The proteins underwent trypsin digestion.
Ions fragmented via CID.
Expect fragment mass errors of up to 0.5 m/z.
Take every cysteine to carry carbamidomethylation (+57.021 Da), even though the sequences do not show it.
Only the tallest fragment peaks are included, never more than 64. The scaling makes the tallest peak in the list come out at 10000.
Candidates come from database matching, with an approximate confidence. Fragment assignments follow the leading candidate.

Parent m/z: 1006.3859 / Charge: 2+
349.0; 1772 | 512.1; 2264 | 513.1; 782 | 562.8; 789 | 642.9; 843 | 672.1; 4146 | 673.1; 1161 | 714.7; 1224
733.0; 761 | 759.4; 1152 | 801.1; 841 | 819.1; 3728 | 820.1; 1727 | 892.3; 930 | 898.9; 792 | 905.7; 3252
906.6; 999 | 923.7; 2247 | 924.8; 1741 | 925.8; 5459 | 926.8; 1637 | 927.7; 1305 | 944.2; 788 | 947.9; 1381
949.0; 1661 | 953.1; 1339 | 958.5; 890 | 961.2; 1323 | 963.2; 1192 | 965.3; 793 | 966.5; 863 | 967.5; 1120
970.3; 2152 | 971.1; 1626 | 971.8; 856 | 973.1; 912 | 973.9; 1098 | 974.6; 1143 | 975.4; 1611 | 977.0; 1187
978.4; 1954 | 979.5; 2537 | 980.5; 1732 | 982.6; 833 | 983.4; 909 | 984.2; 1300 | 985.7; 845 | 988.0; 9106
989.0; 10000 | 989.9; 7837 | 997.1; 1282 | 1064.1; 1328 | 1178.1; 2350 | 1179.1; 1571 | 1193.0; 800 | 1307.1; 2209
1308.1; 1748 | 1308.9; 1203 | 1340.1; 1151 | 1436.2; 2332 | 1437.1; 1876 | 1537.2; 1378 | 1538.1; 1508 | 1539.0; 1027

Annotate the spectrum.
349.0,y3
512.1,y4
513.1,y4 isotope
672.1,y5
673.1,y5 isotope
801.1,y6-H2O
819.1,y6
820.1,y6 isotope
905.7,y14++
947.9,y7
949.0,b8
997.1,precursor-H2O++
1064.1,b9
1178.1,y9
1179.1,y9 isotope
1193.0,b10
1307.1,y10
1308.1,y10 isotope
1436.2,y11
1437.1,y11 isotope
1537.2,y12
1538.1,y12 isotope

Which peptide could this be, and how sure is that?
SNCLTEEDDEFCYSSR (confidence 0.99)

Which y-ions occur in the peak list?
y3, y4, y5, y6, y7, y9, y10, y11, y12 and y14.

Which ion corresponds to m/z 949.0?
m/z 949.0 is due to b8, that is, the first 8 residues (SNCLTEED), charge 1+.